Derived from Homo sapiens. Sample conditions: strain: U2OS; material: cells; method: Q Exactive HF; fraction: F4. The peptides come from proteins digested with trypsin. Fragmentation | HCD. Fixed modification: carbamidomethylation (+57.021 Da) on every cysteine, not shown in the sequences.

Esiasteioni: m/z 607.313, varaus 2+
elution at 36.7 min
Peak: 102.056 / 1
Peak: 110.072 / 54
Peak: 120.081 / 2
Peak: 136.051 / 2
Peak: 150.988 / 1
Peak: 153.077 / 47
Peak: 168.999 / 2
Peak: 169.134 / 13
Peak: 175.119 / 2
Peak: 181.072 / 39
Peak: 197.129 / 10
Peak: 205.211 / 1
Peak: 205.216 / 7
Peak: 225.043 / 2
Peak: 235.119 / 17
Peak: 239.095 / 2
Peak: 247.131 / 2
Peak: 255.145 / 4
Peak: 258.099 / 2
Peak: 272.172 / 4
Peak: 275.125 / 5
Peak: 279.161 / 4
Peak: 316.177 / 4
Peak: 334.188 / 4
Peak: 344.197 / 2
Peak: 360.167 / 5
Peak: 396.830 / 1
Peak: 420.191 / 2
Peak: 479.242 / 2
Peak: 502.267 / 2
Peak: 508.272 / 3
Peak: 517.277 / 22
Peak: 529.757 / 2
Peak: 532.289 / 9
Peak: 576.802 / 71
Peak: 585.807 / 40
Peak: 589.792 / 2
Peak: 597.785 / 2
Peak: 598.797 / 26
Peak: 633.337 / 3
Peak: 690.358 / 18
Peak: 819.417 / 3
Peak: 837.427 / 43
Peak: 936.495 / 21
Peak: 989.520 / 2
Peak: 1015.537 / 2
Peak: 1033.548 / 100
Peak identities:
y1 +R	175.119
y2 +P	272.172
y4 +PY	532.289
y5 +T	633.337
y6 +G	690.358
y7 +F	837.427
y8 +V	936.495
y9 +P	1033.548
y9(2+)	517.277
b1 +[Carbamyl]-H	181.072
y2-NH3	255.145
y7-H2O	819.417
y9-H2O	1015.537
y9-H2O(2+)	508.272
a1	153.077
precursor-NH3(2+)	598.797
int(PV-CO)	169.134
int(PV)	197.129
int(PVF)	344.197
int(PVFGT)	502.267
imm. H	110.072
imm. F	120.081
Best match: [Carbamyl]-HPVFGTPYPR
Estimated probability: 99%
Modified residues: carbamylation on the N-terminus
Molecular formula: C57H80N16O14
Theoretical neutral mass: 1212.6040 Da
Cleavages seen: 8 of 9
Protein match: Arginine-glutamic acid dipeptide repeats protein (RERE, Q9P2R6)
Protein positions: 1492-1501
Organism: Homo sapiens
Precursor neutral mass: 1212.611 Da
Residues whose order the peaks leave open: P7-Y8